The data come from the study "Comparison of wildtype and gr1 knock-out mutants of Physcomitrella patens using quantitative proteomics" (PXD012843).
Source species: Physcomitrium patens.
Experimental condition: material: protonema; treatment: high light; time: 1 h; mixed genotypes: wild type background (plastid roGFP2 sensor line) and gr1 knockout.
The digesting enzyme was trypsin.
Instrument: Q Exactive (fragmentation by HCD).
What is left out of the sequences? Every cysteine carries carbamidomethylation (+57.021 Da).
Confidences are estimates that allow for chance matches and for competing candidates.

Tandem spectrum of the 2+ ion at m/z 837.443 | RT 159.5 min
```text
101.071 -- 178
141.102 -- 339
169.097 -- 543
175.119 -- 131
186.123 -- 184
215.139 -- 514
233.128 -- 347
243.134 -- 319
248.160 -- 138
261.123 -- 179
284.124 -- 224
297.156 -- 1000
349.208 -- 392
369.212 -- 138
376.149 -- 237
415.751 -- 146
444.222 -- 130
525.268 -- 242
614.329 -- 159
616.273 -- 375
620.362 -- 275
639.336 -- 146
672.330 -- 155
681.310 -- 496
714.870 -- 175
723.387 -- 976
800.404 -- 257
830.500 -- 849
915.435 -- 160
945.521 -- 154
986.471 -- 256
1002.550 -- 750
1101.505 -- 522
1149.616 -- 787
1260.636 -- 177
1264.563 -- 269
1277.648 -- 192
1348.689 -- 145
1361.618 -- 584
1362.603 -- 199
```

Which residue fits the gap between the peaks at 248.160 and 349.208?
It works out to 101.048, which fits threonine (T) (residue mass 101.048).

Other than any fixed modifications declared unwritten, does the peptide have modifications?
None to report.

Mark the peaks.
[(248.160, "y2"), (349.208, "y3"), (620.362, "y6"), (830.500, "y8"), (415.751, "y8^2+"), (945.521, "y9"), (1002.550, "y10"), (1149.616, "y11"), (1277.648, "y12"), (639.336, "y12^2+"), (1348.689, "y13"), (723.387, "y14^2+"), (525.268, "b5"), (672.330, "b6"), (1260.636, "y12-NH3"), (714.870, "y14-NH3^2+"), (141.102, "int PA-CO"), (169.097, "int PA"), (215.139, "int IT"), (284.124, "int DPA"), (297.156, "int PAQ"), (369.212, "int PISA"), (444.222, "int PAQF"), (616.273, "int PAQFGD"), (101.071, "immonium Q")]

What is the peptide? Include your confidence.
LDPAQFGDPISAITTK (prob. 99%)

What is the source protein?
Lipoxygenase (LOC112291557, A0A2K1LA81), residues 487 to 502 (shared; other genes: 2).

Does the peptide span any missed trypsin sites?
There are none.

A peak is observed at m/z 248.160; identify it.
The identity of the m/z 248.160 peak is y2: the last 2 residues (TK), charge 1+.

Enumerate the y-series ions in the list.
y2, y3, y6, y8, y9, y10, y11, y12, y13 and y14.